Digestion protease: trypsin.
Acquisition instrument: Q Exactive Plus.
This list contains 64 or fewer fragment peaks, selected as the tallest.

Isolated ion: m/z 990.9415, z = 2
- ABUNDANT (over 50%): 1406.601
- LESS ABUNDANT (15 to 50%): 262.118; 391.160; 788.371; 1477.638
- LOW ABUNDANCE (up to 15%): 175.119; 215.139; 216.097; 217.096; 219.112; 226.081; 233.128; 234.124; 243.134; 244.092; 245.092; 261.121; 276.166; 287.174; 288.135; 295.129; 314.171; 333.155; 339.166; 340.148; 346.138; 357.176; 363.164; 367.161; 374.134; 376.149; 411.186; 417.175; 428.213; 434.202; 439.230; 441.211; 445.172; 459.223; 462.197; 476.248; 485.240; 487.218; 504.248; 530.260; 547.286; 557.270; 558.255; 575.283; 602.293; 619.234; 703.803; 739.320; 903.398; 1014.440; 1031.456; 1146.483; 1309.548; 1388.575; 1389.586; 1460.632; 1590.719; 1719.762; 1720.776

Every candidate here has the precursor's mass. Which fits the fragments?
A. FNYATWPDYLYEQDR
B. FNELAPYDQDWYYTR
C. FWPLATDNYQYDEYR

Best fit: B
Ion types: b and y; matched: 3 for A, 19 for B and 1 for C.

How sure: near certain
Peak annotations: 175.119 y1 +R, 276.166 y2 +T, 439.230 y3 +Y, 602.293 y4 +Y, 788.371 y5 +W, 903.398 y6 +D, 1031.456 y7 +Q, 1146.483 y8 +D, 1309.548 y9 +Y, 1406.601 y10 +P, 703.803 y10 2+, 1477.638 y11 +A, 739.320 y11 2+, 1590.719 y12 +L, 1719.762 y13 +E, 262.118 b2 +FN, 391.160 b3 +E, 504.248 b4 +L, 575.283 b5 +A, 1014.440 y7-NH3, 245.092 b2-NH3, 374.134 b3-NH3, 487.218 b4-NH3, 557.270 b5-H2O, 558.255 b5-NH3, 234.124 a2, 363.164 a3, 476.248 a4, 547.286 a5, 215.139 int EL-CO, 216.097 int NE-CO, 226.081 int NE-H2O, 233.128 int PY-CO, 243.134 int EL, 244.092 int NE, 261.121 int PY, 314.171 int ELA, 339.166 int NEL-H2O, 357.176 int NEL, 376.149 int PYD, 428.213 int NELA, 619.234 int PYDQD, 1720.776 y13 M+1